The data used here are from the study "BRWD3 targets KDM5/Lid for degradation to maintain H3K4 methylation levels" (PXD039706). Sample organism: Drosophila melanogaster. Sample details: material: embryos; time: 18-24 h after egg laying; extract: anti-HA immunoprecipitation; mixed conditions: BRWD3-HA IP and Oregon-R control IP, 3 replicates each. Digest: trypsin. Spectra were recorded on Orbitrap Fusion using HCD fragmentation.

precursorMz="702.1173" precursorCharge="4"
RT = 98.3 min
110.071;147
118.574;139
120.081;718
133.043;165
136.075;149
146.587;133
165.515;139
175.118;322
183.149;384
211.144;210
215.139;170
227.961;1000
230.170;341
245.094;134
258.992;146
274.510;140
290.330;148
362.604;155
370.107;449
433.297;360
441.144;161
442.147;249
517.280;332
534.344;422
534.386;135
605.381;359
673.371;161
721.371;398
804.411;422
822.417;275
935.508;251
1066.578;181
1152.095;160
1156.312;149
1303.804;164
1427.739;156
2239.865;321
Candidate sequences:
#1 (+229.16)-DTAFGTLVSFTC(+57.02)PIGQEFATGK(+229.16) (good)
Modifications: a TMT 6/10/11-plex tag on the N-terminus, carbamidomethylation on C12 and a TMT 6/10/11-plex tag on K22
Chemical formula: C121[13C]8H199N27[15N]2O38S
Matched intensity: 43%
Bond coverage: 8 of 21
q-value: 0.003
Observed mass: 2804.440 Da
Stretches of unproven order: D1-A3, F4-G5, V8-I14, G15-F18, G21-K22
Peak identities: immonium F = 120.081; y3+ = 534.344; b6-H2O+ = 804.411; b5+ = 721.371; y2+ = 433.297; y4+ = 605.381; whole tag = 230.170; b3+ = 517.280; b6+ = 822.417; b7+ = 935.508; y8+ = 1066.578; immonium C(cam) = 133.043